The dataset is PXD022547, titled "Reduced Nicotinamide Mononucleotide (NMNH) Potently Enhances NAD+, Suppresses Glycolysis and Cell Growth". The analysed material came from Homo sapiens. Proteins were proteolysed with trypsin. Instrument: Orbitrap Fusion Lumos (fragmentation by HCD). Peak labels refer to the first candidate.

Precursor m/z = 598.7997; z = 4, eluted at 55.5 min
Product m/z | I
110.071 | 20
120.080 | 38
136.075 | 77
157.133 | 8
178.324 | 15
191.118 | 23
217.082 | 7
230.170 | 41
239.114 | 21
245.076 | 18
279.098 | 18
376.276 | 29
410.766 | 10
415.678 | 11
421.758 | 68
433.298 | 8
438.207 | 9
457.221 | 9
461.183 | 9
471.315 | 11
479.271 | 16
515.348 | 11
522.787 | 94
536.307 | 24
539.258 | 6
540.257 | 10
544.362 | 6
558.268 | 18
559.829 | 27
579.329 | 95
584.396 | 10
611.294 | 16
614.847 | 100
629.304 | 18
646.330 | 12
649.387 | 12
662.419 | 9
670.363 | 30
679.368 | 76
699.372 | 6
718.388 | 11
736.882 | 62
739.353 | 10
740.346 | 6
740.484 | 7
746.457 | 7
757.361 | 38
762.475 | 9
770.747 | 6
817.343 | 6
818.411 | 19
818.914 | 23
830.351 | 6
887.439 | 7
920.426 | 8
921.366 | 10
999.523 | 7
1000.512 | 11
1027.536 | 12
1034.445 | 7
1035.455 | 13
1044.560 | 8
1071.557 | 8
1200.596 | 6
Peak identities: 376.276 = y1 +K[TMT6plex] | 421.758 = y4^2 +YFR | 479.271 = y5^2 +D | 1044.560 = y6 +S | 522.787 = y6^2 | 579.329 = y7^2 +I | 614.847 = y8^2 +A | 679.368 = y9^2 +E | 736.882 = y10^2 +D | 818.411 = y11^2 +Y | 457.221 = b4 | 558.268 = b5 +T | 629.304 = b6 +A | 757.361 = b7 +Q | 920.426 = b8 +Y | 1035.455 = b9 +D | 515.348 = y2-NH3 | 662.419 = y3-NH3 | 1027.536 = y6-NH3 | 670.363 = y9-H2O^2 | 540.257 = b5-H2O | 611.294 = b6-H2O | 739.353 = b7-H2O | 191.118 = a2 | 217.082 = int(DE-CO) | 239.114 = int(TH) | 245.076 = int(DE) | 279.098 = int(YD) | 438.207 = int(HTAQ) | 110.071 = Imm-H | 120.080 = Imm-F | 136.075 = Imm-Y | 230.170 = cleaved tag | 818.914 = y11^2 iso1
Top hit: AFTHTAQYDEAISDYFRK[TMT6plex]
Estimated confidence: 0.99
Next best: none
PTMs: a TMT 6/10/11-plex tag on K18 | Chemical formula: C106[13C]4H159N26[15N]O33 | Intensity explained: 78% | Protein's organism: Homo sapiens | Precursor neutral mass: 2391.170 Da | Stretches of unproven order: A1-H4, Y15-R17